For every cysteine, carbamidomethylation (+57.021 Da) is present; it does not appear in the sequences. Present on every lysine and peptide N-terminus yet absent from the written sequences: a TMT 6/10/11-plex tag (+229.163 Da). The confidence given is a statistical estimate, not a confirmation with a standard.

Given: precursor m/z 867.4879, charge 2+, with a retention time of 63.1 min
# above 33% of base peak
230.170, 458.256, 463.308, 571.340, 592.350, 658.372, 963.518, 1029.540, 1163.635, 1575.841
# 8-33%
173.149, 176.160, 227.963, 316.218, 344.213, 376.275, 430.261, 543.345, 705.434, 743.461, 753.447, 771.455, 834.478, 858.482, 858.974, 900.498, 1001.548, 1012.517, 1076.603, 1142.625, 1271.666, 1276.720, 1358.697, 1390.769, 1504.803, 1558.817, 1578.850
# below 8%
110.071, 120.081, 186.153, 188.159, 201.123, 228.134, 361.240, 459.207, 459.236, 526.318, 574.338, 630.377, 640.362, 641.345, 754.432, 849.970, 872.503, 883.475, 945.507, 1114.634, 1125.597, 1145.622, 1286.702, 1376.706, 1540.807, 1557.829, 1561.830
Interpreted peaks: 376.275 (y1); 463.308 (y2); 592.350 (y3); 705.434 (y4); 834.478 (y5); 963.518 (y6); 1076.603 (y7); 1163.635 (y8); 1276.720 (y9); 1390.769 (y10); 344.213 (b1); 458.256 (b2); 571.340 (b3); 658.372 (b4); 771.455 (b5); 900.498 (b6); 1029.540 (b7); 1142.625 (b8); 1271.666 (b9); 1358.697 (b10); 574.338 (y3-H2O); 945.507 (y6-H2O); 1145.622 (y8-H2O); 640.362 (b4-H2O); 641.345 (b4-NH3); 753.447 (b5-H2O); 754.432 (b5-NH3); 883.475 (b6-NH3); 1012.517 (b7-NH3); 1125.597 (b8-NH3); 316.218 (a1); 430.261 (a2); 543.345 (a3); 630.377 (a4); 743.461 (a5); 872.503 (a6); 1001.548 (a7); 1114.634 (a8); 858.482 (precursor-H2O++); 858.974 (precursor-NH3++); 201.123 (int LS); 228.134 (int NL); 459.207 (int SIEE); 230.170 (whole tag)
Match: NNLSIEEIESK (high)
Modified residues: only the fixed ones
Calculated monoisotopic mass: 1732.9613 Da
Mass error: -0.0 ppm
Intensity explained: 84%
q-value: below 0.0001
Protein's organism: Drosophila melanogaster
Precursor neutral mass: 1732.961 Da
Order not fixed by the main ion series: none

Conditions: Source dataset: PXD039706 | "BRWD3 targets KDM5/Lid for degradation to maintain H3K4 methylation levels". Taxonomy: Drosophila melanogaster. The sample: material: embryos; time: 18-24 h after egg laying; extract: anti-HA immunoprecipitation; mixed conditions: BRWD3-HA IP and Oregon-R control IP, 3 replicates each. Enzyme used for proteolysis: trypsin. Spectra were acquired by HCD fragmentation; the instrument was Orbitrap Fusion.